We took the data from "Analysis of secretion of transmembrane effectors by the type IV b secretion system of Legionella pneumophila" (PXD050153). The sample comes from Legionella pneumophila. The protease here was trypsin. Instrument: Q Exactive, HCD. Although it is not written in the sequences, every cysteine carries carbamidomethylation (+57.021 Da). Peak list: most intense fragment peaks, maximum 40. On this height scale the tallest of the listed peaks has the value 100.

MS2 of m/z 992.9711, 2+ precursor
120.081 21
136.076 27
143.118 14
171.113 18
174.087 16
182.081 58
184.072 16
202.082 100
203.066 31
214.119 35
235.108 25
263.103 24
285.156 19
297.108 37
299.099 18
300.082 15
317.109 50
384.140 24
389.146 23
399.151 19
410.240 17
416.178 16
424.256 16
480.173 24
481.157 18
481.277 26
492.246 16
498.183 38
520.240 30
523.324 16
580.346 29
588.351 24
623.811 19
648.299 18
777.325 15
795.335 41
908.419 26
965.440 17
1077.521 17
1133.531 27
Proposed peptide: DFSGLQM[Oxidation]IGPALAAVNSDY 99%
Formula: C87H133N21O30S
Cleavages seen: 11 of 18
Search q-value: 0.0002
Protein match: Lpg1974 family pore-forming outer membrane protein (O6C86_10850, A0AAP3HGA8)
Location: 127-145
Protein's organism: Legionella pneumophila
Cleavage: one end was not made by the enzyme
Fragment assignments: imm F at 120.081, imm Y at 136.076, internal GL-CO at 143.118, internal GL at 171.113, internal NS-CO at 174.087, y1 at 182.081, internal NS-H2O at 184.072, internal NS at 202.082, internal SD at 203.066, internal VN at 214.119, a2 at 235.108, b2 at 263.103, internal AVN at 285.156, y2 at 297.108, internal NSD-H2O at 299.099, internal NSD at 317.109, y3 at 384.140, b4-H2O at 389.146, internal VNSD at 416.178, internal PALAA at 424.256, y4-H2O at 480.173, y4-NH3 at 481.157, a5 at 492.246, y4 at 498.183, b5 at 520.240, internal PALAAV at 523.324, b6 at 648.299, b7-H2O at 777.325, b7 at 795.335, b8 at 908.419, b9 at 965.440, y11 at 1077.521, b11 at 1133.531